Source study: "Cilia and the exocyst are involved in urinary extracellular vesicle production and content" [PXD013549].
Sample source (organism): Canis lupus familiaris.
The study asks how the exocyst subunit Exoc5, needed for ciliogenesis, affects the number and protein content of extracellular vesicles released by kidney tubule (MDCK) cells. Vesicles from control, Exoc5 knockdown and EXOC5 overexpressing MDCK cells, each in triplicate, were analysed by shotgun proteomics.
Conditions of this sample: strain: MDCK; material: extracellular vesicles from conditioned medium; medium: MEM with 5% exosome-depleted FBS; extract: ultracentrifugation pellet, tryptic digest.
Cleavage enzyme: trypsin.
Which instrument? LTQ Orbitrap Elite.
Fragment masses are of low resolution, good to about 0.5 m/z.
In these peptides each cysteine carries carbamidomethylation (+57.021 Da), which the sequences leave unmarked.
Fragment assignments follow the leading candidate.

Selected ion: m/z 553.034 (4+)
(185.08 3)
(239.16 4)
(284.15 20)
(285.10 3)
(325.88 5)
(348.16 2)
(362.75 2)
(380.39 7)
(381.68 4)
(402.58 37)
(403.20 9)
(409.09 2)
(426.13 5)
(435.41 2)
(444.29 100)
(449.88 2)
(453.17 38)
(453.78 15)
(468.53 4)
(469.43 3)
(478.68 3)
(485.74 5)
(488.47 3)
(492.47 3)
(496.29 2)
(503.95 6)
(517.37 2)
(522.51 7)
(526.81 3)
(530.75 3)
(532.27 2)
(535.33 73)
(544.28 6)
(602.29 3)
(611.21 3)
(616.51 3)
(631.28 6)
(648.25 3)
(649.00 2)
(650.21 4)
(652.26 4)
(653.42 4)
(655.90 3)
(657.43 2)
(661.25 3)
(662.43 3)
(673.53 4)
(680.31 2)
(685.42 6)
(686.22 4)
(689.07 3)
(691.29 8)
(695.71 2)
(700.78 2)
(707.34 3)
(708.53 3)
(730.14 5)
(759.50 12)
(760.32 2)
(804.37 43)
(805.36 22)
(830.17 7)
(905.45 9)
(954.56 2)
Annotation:
517.37: y4+
759.50: y7+
691.29: y19+++
648.25: b6+
348.16: b3-H2O+
239.16: a2+
Potential peptides: {"HEVGKPEISENTEGANKIEK": "95%"}
Modified residues: none | Monoisotopic mass: 2208.1022 Da | Explained intensity: 6% | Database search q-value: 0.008 | From protein: LIM domain and actin binding 1 (LIMA1, A0A8C0PHB9) | Location: 170-189 | Precursor neutral mass: 2208.107 Da | Order not fixed by the main ion series: E2-P6, E7-E13, G14-N16, K17-K20